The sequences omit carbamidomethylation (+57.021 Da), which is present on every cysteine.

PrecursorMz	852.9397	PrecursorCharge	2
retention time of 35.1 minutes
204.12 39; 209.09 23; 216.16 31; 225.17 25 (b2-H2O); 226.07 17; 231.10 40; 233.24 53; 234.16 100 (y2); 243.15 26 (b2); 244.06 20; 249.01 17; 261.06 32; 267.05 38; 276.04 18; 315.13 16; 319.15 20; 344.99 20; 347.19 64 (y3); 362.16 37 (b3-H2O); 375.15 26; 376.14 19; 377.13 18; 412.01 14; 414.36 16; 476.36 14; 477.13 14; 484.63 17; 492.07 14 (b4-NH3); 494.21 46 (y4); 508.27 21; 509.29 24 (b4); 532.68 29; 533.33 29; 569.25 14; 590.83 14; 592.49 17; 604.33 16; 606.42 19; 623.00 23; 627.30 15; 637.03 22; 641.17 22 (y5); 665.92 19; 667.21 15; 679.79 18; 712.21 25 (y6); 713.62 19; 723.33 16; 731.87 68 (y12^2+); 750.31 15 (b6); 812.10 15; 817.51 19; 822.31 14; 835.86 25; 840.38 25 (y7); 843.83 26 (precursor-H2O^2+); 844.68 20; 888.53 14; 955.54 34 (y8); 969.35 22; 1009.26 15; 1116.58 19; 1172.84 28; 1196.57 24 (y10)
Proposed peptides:
* NKHEQIDQAFFLSK (0.99)
Molecular formula: C77H117N21O23 | Calculated mass: 1703.8631 Da | Matched intensity: 36% | Cleavages seen: 9 of 13 | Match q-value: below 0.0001 | Protein's organism: Bacillus subtilis | Precursor neutral mass: 1703.865 Da

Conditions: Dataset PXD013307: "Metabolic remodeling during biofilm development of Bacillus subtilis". organism=Bacillus subtilis subsp. subtilis NCIB 3610 = ATCC 6051 = DSM 10. Experimental condition: strain: NCIB 3610; material: pellicle biofilm cells; time: 28 h. Protein cleavage by trypsin. The data were collected using HCD fragmentation. MS2 resolution: low (0.5 m/z tolerance).